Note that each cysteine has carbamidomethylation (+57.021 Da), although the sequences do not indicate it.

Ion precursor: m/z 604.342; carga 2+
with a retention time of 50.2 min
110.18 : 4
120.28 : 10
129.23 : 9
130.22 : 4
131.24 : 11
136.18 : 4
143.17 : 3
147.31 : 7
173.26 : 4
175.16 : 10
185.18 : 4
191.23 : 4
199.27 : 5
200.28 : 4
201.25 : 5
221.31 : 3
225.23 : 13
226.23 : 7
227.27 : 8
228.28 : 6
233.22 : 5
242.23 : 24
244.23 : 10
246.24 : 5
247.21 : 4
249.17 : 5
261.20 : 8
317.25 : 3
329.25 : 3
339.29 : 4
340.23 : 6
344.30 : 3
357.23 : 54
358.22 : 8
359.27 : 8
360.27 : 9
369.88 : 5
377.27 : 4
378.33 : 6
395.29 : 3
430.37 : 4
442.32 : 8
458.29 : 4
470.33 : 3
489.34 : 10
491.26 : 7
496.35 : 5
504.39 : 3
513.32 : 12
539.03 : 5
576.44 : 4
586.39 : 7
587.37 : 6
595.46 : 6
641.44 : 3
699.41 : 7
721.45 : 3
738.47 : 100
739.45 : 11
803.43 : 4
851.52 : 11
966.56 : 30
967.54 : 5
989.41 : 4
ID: LQDIPQPQIR 99%
Modified residues: none | Molecular formula: C53H90N16O16 | Share of listed intensity explained: 56% | Backbone bonds with an ion: 6 of 9 | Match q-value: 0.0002 | Neutral mass: 1206.669 Da
Ions assigned: 175.16 y(1), 513.32 y(4), 641.44 y(5), 738.47 y(6), 851.52 y(7), 966.56 y(8), 242.23 b(2), 357.23 b(3), 470.33 b(4), 496.35 y(4)-NH3, 721.45 y(6)-NH3, 225.23 b(2)-NH3, 339.29 b(3)-H2O, 340.23 b(3)-NH3, 329.25 a(3), 442.32 a(4), 358.22 b(3) isotope, 739.45 y(6) isotope, 967.54 y(8) isotope

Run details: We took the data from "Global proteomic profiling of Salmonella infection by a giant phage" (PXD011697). Origin (species): Salmonella phage SPN3US. Recorded for this sample: material: cells; medium: M9CA medium with glucose. The digest was prepared with trypsin. Data were collected on Orbitrap Fusion Lumos. The fragment scans are low resolution (about ±0.5 m/z).